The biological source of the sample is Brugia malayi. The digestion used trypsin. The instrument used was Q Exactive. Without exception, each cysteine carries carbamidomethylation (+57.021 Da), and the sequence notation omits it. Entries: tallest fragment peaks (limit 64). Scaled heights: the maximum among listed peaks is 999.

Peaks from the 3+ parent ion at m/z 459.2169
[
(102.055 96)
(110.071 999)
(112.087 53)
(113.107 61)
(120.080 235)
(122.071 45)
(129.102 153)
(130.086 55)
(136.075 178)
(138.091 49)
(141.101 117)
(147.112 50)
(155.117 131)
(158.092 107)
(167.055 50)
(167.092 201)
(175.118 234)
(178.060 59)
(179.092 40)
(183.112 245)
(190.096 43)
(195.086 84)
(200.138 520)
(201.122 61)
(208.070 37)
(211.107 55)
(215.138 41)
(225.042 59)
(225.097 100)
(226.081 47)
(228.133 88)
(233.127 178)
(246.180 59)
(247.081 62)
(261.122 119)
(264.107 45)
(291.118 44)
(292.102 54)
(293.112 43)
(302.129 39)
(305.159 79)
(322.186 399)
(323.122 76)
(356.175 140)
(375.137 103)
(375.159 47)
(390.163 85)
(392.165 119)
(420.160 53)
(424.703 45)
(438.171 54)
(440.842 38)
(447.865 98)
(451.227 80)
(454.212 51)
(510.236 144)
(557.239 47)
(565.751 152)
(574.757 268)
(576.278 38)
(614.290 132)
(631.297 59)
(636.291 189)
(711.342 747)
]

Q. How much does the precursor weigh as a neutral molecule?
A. Neutral mass = 3 × (m/z − 1.00728) = 1374.629 Da.

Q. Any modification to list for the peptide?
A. No.

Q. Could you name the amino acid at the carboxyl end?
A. R, arginine.

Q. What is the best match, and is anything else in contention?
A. NLENGHPYEFR
How sure: 0.99

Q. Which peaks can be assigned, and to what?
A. imm E at 102.055 | imm H at 110.071 | imm R-NH3 at 112.087 | imm F at 120.080 | imm Y at 136.075 | y1-NH3+ at 158.092 | internal GH-CO at 167.092 | y1+ at 175.118 | internal GH at 195.086 | a2+ at 200.138 | b2-NH3+ at 211.107 | b2+ at 228.133 | internal PY-CO at 233.127 | internal PY at 261.122 | internal YE at 293.112 | y2-NH3+ at 305.159 | y2+ at 322.186 | y5++ at 356.175 | internal PYE at 390.163 | y6++ at 424.703 | internal ENGH at 438.171 | y3+ at 451.227 | y8++ at 510.236 | y9-H2O++ at 565.751 | y9++ at 574.757 | y4+ at 614.290 | y10++ at 631.297 | y5+ at 711.342

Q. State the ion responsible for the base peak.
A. Ion imm H is the peak at m/z 110.071: the immonium ion of histidine.

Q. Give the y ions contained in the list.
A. y1, y2, y3, y4, y5, y6, y8, y9 and y10.

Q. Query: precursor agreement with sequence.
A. The calculated value is m/z 459.2178, and the resulting error is -2.0 ppm.

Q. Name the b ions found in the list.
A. b2.